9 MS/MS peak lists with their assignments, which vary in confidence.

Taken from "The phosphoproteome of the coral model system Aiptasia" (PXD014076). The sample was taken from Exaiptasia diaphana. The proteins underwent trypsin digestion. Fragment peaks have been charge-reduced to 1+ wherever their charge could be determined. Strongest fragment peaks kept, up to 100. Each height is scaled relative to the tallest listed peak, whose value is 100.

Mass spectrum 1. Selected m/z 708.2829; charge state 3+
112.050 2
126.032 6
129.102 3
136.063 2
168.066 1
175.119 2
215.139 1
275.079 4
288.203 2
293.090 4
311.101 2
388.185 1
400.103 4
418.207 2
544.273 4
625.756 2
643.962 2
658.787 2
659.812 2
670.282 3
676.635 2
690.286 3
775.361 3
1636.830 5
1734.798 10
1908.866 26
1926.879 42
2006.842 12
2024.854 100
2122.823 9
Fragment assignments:
175.119 → y1 +R
418.207 → y3 +QD
775.361 → y6 +EID
388.185 → y6++
544.273 → y9++ +PSK
625.756 → b11-H3PO4++
690.286 → b12-H3PO4++
Best match: GT[Phospho]EEERSS[Phospho]PSKEIDQDR, low; or GTEEERS[Phospho]S[Phospho]PSKEIDQDR, very low; or GT[Phospho]EEERS[Phospho]SPSKEIDQDR, very low
The peaks do not settle the modification site.
Observed mass: 2121.827 Da

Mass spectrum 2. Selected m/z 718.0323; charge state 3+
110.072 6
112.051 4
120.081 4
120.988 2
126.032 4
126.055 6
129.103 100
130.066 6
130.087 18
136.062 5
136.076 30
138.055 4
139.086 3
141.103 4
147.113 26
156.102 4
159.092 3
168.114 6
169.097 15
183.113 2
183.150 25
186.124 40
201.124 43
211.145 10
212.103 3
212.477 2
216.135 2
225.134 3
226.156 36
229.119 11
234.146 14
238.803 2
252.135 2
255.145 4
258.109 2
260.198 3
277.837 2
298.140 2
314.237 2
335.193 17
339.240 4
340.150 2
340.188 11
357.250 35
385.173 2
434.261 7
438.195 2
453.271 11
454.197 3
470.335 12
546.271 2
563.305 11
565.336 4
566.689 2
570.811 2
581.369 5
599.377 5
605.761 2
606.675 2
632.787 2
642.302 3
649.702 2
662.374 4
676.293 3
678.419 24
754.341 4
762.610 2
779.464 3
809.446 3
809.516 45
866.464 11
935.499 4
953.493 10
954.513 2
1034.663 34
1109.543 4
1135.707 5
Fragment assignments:
147.113 → y1 +K
260.198 → y2 +I
357.250 → y3 +P
470.335 → y4 +L
599.377 → y5 +E
809.516 → y7 +PI
1034.663 → y9 +PK
186.124 → b2 +GK
546.271 → b5 +SWS
129.103 → y1-H2O
130.087 → y1-NH3
339.240 → y3-H2O
581.369 → y5-H2O
168.114 → b2-H2O
169.097 → b2-NH3
255.145 → b3-H2O
642.302 → b6-H2O
954.513 → b17-H3PO4++
340.188 → int. PIE
453.271 → int. PIEL
565.336 → int. PKPIE
678.419 → int. PKPIEL
136.076 → imm(Y)
159.092 → imm(W)
Best match: GKSWSNNYT[Phospho]PKPIELPIK, low; or GKSWSNNY[Phospho]TPKPIELPIK, very low; or GKS[Phospho]WSNNYTPKPIELPIK, very low; or GKSWS[Phospho]NNYTPKPIELPIK, very low
The peaks do not settle the modification site.
Observed mass: 2151.075 Da

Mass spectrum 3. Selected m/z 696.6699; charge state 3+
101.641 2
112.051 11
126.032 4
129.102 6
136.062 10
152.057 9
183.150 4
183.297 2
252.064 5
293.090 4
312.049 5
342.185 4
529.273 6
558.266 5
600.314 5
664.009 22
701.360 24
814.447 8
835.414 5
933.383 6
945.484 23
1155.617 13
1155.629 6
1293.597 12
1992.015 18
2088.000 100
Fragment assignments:
529.273 → y4
600.314 → y5 +A
701.360 → y6 +T
814.447 → y7 +I
945.484 → y8 +M
1155.617 → y10 +PI
933.383 → b8
835.414 → b8-H3PO4
664.009 → p-H3PO4+++
2088.000 → p
342.185 → int. PIM
Best match: RS[Phospho]SYSGSKPIMITAPQER, very low; or RSSYS[Phospho]GSKPIMITAPQER, very low; or RSS[Phospho]YSGSKPIMITAPQER, very low; or RSSYSGS[Phospho]KPIMITAPQER, very low
The peaks do not settle the modification site.
Observed mass: 2086.988 Da

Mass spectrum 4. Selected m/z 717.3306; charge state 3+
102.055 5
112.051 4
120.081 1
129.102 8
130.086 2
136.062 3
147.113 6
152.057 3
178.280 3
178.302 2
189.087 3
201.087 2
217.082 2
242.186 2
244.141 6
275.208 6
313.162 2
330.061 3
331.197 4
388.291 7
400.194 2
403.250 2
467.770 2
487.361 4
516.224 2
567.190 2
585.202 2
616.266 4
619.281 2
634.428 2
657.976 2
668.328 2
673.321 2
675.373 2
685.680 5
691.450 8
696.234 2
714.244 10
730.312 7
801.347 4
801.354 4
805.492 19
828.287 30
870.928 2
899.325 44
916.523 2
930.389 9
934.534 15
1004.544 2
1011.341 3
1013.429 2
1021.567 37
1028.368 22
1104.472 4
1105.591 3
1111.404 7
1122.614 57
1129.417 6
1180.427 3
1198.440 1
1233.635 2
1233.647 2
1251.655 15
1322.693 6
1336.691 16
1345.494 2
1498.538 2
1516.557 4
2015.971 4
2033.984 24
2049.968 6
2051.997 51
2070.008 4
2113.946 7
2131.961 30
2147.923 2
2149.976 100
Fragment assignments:
147.113 → y1 +K
275.208 → y2 +K
388.291 → y3 +L
487.361 → y4 +V
634.428 → y5 +F
691.450 → y6 +G
805.492 → y7 +N
403.250 → y7++
934.534 → y8 +E
467.770 → y8++
1021.567 → y9 +S
1122.614 → y10 +T
1251.655 → y11 +E
1322.693 → y12 +A
244.141 → b2 +RS
585.202 → b5 +S[Phospho]SS
714.244 → b6 +E
828.287 → b7 +N
899.325 → b8 +A
1028.368 → b9 +E
1129.417 → b10 +T
1345.494 → b12 +SE
1516.557 → b14 +NG
129.102 → y1-H2O
130.086 → y1-NH3
916.523 → y8-H2O
1004.544 → y9-NH3
1105.591 → y10-NH3
1233.647 → y11-H2O
313.162 → b3-H3PO4
400.194 → b4-H3PO4
567.190 → b5-H2O
616.266 → b6-H3PO4
696.234 → b6-H2O
730.312 → b7-H3PO4
801.347 → b8-H3PO4
930.389 → b9-H3PO4
1011.341 → b9-NH3
1111.404 → b10-H2O
516.224 → b10-H3PO4++
1198.440 → b11-H2O
1498.538 → b14-H2O
2149.976 → p
189.087 → int. TS
201.087 → int. AE
217.082 → int. SE
242.186 → int. LK
102.055 → imm(E)
120.081 → imm(F)
Best match: RSS[Phospho]SSENAETSENGFVLKK, medium; or RSSS[Phospho]SENAETSENGFVLKK, very low; or RS[Phospho]SSSENAETSENGFVLKK, very low
The peaks do not settle the modification site.
Observed mass: 2148.970 Da

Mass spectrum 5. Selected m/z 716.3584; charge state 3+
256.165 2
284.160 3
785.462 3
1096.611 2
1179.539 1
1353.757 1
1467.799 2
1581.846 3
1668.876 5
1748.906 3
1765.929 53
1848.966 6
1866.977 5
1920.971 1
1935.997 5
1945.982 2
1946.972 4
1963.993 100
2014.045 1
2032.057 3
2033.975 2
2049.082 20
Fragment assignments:
785.462 → y7
1096.611 → y10 +PVD
1353.757 → y12 +TR
1467.799 → y13 +N
1581.846 → y14 +N
1668.876 → y15 +S
1765.929 → y16 +P
2033.975 → y18 +ST[Phospho]
1748.906 → y16-NH3
1848.966 → y17-H3PO4
1935.997 → y18-H3PO4
284.160 → b3-H3PO4
Best match: IST[Phospho]PSNNTRPVDAAQVQLR, medium; or IS[Phospho]TPSNNTRPVDAAQVQLR, very low
The peaks do not settle the modification site.
Observed mass: 2146.053 Da

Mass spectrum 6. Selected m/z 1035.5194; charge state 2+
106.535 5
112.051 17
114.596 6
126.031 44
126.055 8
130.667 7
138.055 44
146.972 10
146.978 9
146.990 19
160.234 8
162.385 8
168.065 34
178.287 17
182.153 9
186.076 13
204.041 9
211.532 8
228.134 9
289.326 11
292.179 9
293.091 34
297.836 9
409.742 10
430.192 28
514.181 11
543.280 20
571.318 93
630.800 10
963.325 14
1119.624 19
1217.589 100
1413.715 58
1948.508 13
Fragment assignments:
571.318 → y5
1217.589 → y11
1413.715 → y13 +PV
430.192 → b4
543.280 → b5 +L
228.134 → int. VQ
Best match: SDVQLNPVPSPLAT[Phospho]PPTTR, medium; or SDVQLNPVPS[Phospho]PLATPPTTR, very low
The peaks do not settle the modification site.
Observed mass: 2069.024 Da

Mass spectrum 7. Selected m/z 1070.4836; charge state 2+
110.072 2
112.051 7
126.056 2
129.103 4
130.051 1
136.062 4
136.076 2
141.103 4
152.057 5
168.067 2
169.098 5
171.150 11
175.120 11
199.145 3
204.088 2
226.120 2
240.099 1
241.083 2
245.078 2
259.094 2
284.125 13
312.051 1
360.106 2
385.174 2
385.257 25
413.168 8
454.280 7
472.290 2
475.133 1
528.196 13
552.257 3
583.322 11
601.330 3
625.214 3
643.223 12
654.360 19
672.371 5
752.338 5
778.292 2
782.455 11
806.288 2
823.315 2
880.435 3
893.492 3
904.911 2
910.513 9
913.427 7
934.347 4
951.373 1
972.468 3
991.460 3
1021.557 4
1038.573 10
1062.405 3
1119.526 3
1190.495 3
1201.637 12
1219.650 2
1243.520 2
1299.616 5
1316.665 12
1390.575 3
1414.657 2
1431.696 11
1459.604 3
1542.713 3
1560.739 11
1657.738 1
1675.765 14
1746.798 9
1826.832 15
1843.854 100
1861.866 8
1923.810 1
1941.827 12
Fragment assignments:
175.120 → y1 +R
385.257 → y3 +PI
552.257 → y4 +S[Phospho]
752.338 → y6 +AE
880.435 → y7 +K
1299.616 → y10 +YQQ
1941.827 → y16
199.145 → b2 +VV
454.280 → y4-H3PO4
583.322 → y5-H3PO4
654.360 → y6-H3PO4
782.455 → y7-H3PO4
910.513 → y8-H3PO4
991.460 → y8-NH3
1038.573 → y9-H3PO4
1119.526 → y9-NH3
1201.637 → y10-H3PO4
1316.665 → y11-H3PO4
1431.696 → y12-H3PO4
1560.739 → y13-H3PO4
1675.765 → y14-H3PO4
1746.798 → y15-H3PO4
1843.854 → y16-H3PO4
1923.810 → y16-H2O
1243.520 → b11-NH3
1657.738 → b15-H3PO4
171.150 → a2
141.103 → int. PA-CO
169.098 → int. PA
245.078 → int. DE
284.125 → int. PAD
360.106 → int. DED
413.168 → int. PADE
475.133 → int. DEDD
528.196 → int. PADED
643.223 → int. PADEDD
136.076 → imm(Y)
Best match: VVPADEDDYQQKAES[Phospho]PIR, high
Precursor mass error: +0.2 ppm; Intensity explained: 76%; Cleavages seen: 7 of 17; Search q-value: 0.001; Observed mass: 2138.953 Da

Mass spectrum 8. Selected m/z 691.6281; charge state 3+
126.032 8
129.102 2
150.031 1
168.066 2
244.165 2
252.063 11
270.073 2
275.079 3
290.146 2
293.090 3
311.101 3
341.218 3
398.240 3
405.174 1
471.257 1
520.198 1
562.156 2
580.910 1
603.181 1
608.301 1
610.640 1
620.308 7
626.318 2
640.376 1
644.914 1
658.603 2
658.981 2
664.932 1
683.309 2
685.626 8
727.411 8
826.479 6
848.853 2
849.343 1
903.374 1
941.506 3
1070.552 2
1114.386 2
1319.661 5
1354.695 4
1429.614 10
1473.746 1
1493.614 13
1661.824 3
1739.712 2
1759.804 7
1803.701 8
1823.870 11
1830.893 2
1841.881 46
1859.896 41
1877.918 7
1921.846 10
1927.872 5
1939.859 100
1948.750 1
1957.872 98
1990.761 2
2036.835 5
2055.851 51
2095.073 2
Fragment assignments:
244.165 → y2 +PK
341.218 → y3 +P
398.240 → y4 +G
640.376 → y6 +NK
727.411 → y7 +S
826.479 → y8 +V
941.506 → y9 +D
471.257 → y9++
1070.552 → y10 +E
129.102 → y1-H2O
1354.695 → y13-H3PO4
1759.804 → y16-H3PO4
685.626 → p-H2O+++
Best match: QSS[Phospho]THS[Phospho]SKEDVSNKGPPK, very low; or QSS[Phospho]THSS[Phospho]KEDVSNKGPPK, very low; or QS[Phospho]STHS[Phospho]SKEDVSNKGPPK, very low; or QS[Phospho]STHSS[Phospho]KEDVSNKGPPK, very low
The peaks do not settle the modification site.
Observed mass: 2071.862 Da

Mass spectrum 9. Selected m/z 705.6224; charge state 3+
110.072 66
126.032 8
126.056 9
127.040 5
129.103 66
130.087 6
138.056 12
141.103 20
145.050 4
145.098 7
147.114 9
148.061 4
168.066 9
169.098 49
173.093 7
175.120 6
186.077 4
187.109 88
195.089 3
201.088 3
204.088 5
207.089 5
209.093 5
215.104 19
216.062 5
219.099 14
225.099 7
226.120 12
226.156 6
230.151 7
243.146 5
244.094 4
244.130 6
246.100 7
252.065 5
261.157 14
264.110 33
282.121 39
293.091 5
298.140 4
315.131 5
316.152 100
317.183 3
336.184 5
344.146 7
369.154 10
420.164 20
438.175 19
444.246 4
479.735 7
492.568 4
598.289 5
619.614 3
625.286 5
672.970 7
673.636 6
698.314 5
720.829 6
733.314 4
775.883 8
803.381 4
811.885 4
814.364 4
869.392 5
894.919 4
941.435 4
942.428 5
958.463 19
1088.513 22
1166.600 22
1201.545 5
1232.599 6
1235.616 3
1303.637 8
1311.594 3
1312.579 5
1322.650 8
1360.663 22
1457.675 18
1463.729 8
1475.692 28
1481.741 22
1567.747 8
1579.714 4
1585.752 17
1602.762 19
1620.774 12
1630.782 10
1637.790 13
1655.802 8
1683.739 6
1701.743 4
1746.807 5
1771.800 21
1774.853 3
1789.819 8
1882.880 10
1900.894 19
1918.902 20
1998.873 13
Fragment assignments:
148.061 → y1 +E
219.099 → y2 +A
316.152 → y3 +P
444.246 → y4 +K
1579.714 → y14
282.121 → b3 +SGH
369.154 → b4 +S
201.088 → y2-H2O
298.140 → y3-H2O
1481.741 → y14-H3PO4
264.110 → b3-H2O
438.175 → b5-H3PO4
1701.743 → b16-H3PO4
672.970 → p-H3PO4+++
110.072 → imm(H)
Best match: SGHSS[Phospho]PTSSRHS[Phospho]TTTKPAE, very low; or SGHSS[Phospho]PT[Phospho]SSRHSTTTKPAE, very low; or SGHSS[Phospho]PTSS[Phospho]RHSTTTKPAE, very low; or SGHSS[Phospho]PTSSRHST[Phospho]TTKPAE, very low
The peaks do not settle the modification site.
Observed mass: 2113.845 Da